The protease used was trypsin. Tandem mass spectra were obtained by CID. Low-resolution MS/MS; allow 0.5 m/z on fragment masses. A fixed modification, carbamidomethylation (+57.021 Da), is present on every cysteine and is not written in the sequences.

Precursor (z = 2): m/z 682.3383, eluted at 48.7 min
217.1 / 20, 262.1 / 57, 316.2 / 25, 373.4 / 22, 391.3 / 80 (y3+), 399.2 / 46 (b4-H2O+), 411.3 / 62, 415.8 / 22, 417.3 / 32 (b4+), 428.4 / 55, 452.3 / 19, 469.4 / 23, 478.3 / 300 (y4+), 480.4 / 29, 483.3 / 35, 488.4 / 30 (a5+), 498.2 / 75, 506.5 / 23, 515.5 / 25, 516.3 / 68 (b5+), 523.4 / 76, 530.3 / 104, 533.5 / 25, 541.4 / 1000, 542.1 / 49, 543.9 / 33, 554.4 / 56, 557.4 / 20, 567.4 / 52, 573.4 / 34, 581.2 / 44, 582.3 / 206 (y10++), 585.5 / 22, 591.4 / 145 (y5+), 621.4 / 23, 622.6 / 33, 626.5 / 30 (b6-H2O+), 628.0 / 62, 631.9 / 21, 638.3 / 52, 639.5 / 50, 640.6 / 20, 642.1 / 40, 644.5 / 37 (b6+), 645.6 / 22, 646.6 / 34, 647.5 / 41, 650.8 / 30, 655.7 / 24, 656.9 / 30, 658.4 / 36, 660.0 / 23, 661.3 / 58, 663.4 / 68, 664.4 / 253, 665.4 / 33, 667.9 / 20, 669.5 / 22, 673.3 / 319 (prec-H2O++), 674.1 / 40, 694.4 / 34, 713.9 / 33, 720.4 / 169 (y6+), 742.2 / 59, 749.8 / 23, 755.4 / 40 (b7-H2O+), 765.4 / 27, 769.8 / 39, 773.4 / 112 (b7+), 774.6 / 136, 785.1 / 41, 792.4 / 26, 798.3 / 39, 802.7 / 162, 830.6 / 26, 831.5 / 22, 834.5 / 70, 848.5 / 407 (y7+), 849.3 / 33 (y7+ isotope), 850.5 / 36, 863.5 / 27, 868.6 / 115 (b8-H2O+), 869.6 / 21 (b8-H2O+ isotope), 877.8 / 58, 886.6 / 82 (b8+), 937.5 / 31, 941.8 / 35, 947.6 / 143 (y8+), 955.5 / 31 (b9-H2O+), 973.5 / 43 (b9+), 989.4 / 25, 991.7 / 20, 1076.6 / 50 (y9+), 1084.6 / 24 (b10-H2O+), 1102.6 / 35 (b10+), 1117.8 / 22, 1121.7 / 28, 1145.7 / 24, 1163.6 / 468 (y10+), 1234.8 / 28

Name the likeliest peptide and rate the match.
TVSEVQELSESR
ID confidence: secure, 99%

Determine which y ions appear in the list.
y3, y4, y5, y6, y7, y8, y9 and y10.

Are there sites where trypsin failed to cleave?
No site was missed.

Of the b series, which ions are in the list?
b4, b5, b6, b7, b8, b9 and b10.